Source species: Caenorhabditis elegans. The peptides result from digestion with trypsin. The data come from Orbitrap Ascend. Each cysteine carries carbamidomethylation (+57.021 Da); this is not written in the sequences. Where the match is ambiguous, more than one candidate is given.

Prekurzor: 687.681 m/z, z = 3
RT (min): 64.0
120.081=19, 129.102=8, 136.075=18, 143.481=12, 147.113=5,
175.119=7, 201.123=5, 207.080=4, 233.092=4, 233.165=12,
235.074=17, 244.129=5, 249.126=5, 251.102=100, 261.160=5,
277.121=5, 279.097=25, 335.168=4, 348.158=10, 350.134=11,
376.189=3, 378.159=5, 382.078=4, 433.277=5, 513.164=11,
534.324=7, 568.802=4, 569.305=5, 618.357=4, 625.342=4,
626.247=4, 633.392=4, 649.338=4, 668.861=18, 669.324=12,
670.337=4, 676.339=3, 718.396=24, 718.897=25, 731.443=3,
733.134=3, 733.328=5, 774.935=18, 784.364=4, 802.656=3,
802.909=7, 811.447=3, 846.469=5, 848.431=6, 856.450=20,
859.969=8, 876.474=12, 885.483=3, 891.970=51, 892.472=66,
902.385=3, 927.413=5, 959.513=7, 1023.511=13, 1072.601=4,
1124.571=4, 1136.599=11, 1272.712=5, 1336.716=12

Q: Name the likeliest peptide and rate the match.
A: DYAM[+31.9898]IVSLLM[+15.9949]NEVTSAKK
Match probability: 90%

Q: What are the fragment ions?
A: 129.102 = y1-H2O, 136.075 = imm. Y, 147.113 = y1, 201.123 = SL internal, 207.080 = AM[+31.9898]-CO internal, 235.074 = AM[+31.9898] internal, 249.126 = M[+31.9898]I-CO internal, 251.102 = a2, 277.121 = M[+31.9898]I internal, 279.097 = b2, 348.158 = AM[+31.9898]I internal, 350.134 = b3, 376.189 = M[+31.9898]IV internal, 433.277 = y4, 513.164 = b4, 534.324 = y5, 568.802 = y10++, 569.305 = y10++ isotope, 625.342 = y11++, 626.247 = b5, 633.392 = y6, 649.338 = y17+++, 668.861 = y12++, 718.396 = y13++, 718.897 = y13++ isotope, 774.935 = y14++, 856.450 = y15++, 859.969 = y16-CH4SO++, 876.474 = y8, 891.970 = y16++, 892.472 = y16++ isotope, 959.513 = y9-CH4SO, 1023.511 = y9, 1072.601 = y10-CH4SO, 1136.599 = y10, 1272.712 = y12-CH4SO, 1336.716 = y12